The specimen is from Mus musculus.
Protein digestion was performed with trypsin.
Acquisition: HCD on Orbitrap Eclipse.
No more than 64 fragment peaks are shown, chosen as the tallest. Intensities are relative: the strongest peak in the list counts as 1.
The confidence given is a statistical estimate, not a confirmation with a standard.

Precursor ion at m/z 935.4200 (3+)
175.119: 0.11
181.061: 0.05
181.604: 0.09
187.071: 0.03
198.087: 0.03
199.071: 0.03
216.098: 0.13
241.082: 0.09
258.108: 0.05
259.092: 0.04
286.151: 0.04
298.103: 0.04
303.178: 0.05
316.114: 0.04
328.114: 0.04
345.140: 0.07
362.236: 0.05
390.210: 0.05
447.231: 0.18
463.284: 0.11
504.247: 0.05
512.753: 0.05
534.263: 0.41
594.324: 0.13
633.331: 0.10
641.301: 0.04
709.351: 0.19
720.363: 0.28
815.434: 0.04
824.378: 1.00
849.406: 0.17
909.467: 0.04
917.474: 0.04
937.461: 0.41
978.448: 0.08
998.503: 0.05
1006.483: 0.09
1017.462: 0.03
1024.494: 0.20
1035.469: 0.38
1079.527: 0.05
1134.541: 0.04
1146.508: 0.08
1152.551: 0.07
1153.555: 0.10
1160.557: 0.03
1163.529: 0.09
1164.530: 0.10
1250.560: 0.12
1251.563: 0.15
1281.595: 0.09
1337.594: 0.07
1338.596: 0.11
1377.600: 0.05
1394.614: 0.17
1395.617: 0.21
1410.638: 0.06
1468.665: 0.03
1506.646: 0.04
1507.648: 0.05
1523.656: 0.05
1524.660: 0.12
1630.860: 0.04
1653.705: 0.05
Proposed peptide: [TMTpro]-GTMDDISQEEGSSQGEESVSGSQR - 0.99
Formula: C103[13C]7H179N31[15N]2O50S
Theoretical neutral mass: 2803.2375 Da
Mass error: +0.2 ppm
Organism: Mus musculus
Observed mass: 2803.238 Da
Order not shown by the fragments: none
Matched peaks:
824.378 → b5
534.263 → y5
937.461 → b6
1035.469 → y10
720.363 → y7
1395.617 → y14 13C
1024.494 → b7
709.351 → b4
447.231 → y4
849.406 → y8
1394.614 → y14
1251.563 → y12 13C
216.098 → internal SQ
594.324 → b3
1250.560 → y12
463.284 → b2
175.119 → y1
1338.596 → y13 13C
1164.530 → y11 13C
633.331 → y6
241.082 → internal EE-H2O
1006.483 → b7-H2O
1163.529 → y11
1281.595 → b9
978.448 → y9
1146.508 → y11-NH3
1152.551 → b8
1337.594 → y13
345.140 → internal SQE
1410.638 → b10
258.108 → internal QE
362.236 → b1
1523.656 → y15
303.178 → y2
390.210 → y3
1134.541 → b8-H2O
298.103 → internal EEG-H2O
286.151 → y2-NH3
316.114 → internal EEG
909.467 → a6
259.092 → internal EE
187.071 → internal EG
198.087 → internal SQ-H2O
1017.462 → y10-H2O